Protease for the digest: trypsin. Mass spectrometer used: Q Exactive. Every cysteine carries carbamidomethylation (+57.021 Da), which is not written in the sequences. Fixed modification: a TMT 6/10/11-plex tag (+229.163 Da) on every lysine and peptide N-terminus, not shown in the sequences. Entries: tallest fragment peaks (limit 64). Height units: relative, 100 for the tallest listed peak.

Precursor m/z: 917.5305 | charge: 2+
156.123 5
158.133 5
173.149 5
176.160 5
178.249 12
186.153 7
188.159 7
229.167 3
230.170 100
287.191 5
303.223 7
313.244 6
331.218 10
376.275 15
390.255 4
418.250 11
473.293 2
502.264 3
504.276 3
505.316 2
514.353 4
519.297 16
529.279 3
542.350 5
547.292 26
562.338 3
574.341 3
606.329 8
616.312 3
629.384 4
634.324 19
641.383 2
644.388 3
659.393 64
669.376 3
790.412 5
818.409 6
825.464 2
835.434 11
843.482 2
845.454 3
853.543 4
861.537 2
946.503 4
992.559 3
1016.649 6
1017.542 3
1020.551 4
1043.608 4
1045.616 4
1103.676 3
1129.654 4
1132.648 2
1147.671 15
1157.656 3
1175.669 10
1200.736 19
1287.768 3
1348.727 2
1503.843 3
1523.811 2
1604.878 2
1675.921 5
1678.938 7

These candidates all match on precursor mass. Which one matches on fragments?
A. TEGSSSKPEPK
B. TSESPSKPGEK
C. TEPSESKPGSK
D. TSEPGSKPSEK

TSESPSKPGEK, option B. Matched ions (b and y): 4 for A, 16 for B, 3 for C and 8 for D.

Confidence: near certain, 99%
Matched peaks: {"y1": 376.275, "y2": 505.316, "y3": 562.338, "y4": 659.393, "y5": 1016.649, "y6": 1103.676, "y7": 1200.736, "y8": 1287.768, "y8^2": 644.388, "y10": 1503.843, "b1": 331.218, "b2": 418.250, "b3": 547.292, "b4": 634.324, "b6": 818.409, "b7": 1175.669, "y4-H2O": 641.383, "b3-H2O": 529.279, "b4-H2O": 616.312, "b7-H2O": 1157.656, "a1": 303.223, "a2": 390.255, "a3": 519.297, "a4": 606.329, "a6": 790.412, "a7": 1147.671, "internal PSK": 542.350, "internal SPSK": 629.384, "internal PSKPGE": 825.464, "cleaved tag": 230.170}